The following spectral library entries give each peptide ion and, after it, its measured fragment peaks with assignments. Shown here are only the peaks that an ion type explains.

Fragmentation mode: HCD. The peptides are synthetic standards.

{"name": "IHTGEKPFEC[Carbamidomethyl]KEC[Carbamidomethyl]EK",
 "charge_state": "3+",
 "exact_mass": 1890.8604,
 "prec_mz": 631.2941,
 "masses": [102.054, 110.071, 129.102, 130.086, 133.042, 147.113, 223.155, 251.150, 258.145, 270.108, 276.156, 288.119, 374.170, 418.176, 436.187, 534.198, 547.215, 565.233, 593.602, 613.764, 693.322, 791.339, 800.353, 821.359, 853.359, 964.393, 982.396, 1129.456, 1226.516],
 "heights": [6, 50, 100, 9, 12, 12, 14, 41, 9, 4, 4, 6, 5, 4, 13, 4, 3, 10, 4, 7, 7, 7, 6, 7, 9, 4, 10, 5, 28],
 "annotation": ["immonium E", "immonium H", "y1-H2O", "y1-NH3", "immonium C(cam)", "y1", "a2", "b2", "y2-H2O", "int TGE-H2O", "y2", "int TGE", "int PFE", "y3-H2O", "y3", "int PFEC[Carbamidomethyl]", "y4-H2O", "y4", "y14^3+", "y9^2+", "y5", "int PFEC[Carbamidomethyl]KE", "b13-NH3^2+", "y13^2+", "y6", "y7-H2O", "y7", "y8", "y9"]}
Est. probability: 99%